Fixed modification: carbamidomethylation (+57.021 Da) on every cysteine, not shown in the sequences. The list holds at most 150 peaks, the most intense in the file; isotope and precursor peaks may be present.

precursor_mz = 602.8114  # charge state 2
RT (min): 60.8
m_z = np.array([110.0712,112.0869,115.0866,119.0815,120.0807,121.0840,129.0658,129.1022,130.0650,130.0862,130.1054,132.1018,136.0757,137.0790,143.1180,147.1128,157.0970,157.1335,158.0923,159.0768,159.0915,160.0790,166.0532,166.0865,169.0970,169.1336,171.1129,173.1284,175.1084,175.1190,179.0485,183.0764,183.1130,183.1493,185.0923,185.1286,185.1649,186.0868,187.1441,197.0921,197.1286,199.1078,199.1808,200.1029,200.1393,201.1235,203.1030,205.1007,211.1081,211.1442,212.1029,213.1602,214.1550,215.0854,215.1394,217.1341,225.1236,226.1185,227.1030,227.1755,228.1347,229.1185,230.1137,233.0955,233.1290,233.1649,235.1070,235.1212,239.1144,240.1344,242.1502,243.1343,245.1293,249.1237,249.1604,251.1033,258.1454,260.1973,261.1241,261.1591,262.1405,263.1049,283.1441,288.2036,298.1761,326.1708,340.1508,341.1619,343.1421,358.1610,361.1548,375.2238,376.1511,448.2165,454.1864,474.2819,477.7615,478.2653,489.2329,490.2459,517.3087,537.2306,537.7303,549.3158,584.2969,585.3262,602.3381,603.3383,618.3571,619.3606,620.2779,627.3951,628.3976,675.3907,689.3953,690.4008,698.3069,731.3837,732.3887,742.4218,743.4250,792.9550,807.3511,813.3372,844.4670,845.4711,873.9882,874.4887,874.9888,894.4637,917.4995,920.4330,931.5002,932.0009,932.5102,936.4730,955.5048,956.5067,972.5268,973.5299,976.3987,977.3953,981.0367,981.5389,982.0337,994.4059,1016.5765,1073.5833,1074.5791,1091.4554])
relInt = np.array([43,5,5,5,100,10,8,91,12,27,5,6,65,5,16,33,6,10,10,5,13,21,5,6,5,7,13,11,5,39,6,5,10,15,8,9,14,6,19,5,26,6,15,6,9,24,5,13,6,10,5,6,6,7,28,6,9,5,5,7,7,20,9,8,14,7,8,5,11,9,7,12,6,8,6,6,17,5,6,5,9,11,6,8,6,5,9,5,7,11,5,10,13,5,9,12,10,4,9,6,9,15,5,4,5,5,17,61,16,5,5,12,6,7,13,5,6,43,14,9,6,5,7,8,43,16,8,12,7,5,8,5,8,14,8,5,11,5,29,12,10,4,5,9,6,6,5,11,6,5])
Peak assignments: 175.1190 y1+; 288.2036 y2+; 474.2819 y3+; 731.3837 y5+; 844.4670 y6+; 972.5268 y7+; 1073.5833 y8+; 233.0955 b2+; 361.1548 b3+; 158.0923 y1-NH3+; 955.5048 y7-NH3+; 477.7615 y7-H2O++; 215.0854 b2-H2O+; 343.1421 b3-H2O+; 205.1007 a2+; 112.0869 imm R-NH3; 159.0915 imm W; 478.2653 y7-H2O++ 13C; 732.3887 y5+ 13C; 845.4711 y6+ 13C; 956.5067 y7-NH3+ 13C; 973.5299 y7+ 13C; 1074.5791 y8+ 13C
Sequence: MTQIEQWIR
Confidence: very strong, 99%
Modifications: none
Chemical formula: C53H85N15O15S
Monoisotopic mass: 1203.6070 Da
Precursor error: +1.0 ppm
Share of listed intensity explained: 19%
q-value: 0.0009
Residues whose order the peaks leave open: E5-Q6

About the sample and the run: Proteolytic enzyme: trypsin. Recorded with HCD fragmentation (instrument: Orbitrap Exploris 480).